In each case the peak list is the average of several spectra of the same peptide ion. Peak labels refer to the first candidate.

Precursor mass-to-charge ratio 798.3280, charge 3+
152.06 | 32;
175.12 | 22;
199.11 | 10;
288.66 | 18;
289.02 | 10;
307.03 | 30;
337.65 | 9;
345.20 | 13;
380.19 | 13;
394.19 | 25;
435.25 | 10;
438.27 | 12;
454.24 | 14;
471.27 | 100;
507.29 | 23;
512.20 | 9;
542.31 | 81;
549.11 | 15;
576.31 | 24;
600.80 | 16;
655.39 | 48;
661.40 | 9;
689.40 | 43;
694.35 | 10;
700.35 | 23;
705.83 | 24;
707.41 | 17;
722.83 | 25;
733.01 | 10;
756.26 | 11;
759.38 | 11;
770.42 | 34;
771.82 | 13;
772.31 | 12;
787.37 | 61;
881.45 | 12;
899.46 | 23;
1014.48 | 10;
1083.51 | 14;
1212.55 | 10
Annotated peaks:
- 175.12: y(1) +R
- 471.27: y(4) +PAQ
- 542.31: y(5) +A
- 655.39: y(6) +I
- 770.42: y(7) +D
- 899.46: y(8) +E
- 1014.48: y(9) +D
- 438.27: b(2) +[+144.1021]-RH
- 454.24: y(4)-NH3
- 881.45: y(8)-H2O
- 1083.51: y(10)-H3PO4
- 1212.55: y(11)-H3PO4
- 705.83: y(13)-H3PO4(2+)
- 507.29: b(3)-H3PO4
- 337.65: b(4)-H3PO4(2+)
- 787.37: b(5)-H3PO4
- 394.19: b(5)-H3PO4(2+)
- 199.11: int. PT
Proposed sequence: [+144.1021]-RHS[+79.9663]S[+79.9663]LPTES[+79.9663]DEDIAPAQR - 0.95
Modifications: an iTRAQ 4-plex tag on the N-terminus, phosphorylation on S3, phosphorylation on S4 and phosphorylation on S9
Calculated monoisotopic mass: 2391.9621 Da
Bond coverage: 8 of 17
Source protein: AP-3 complex subunit delta-1 (Ap3d1, O54774)
Protein's organism: Mus musculus

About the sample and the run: Species of origin: Mus musculus. Dissociation method: HCD.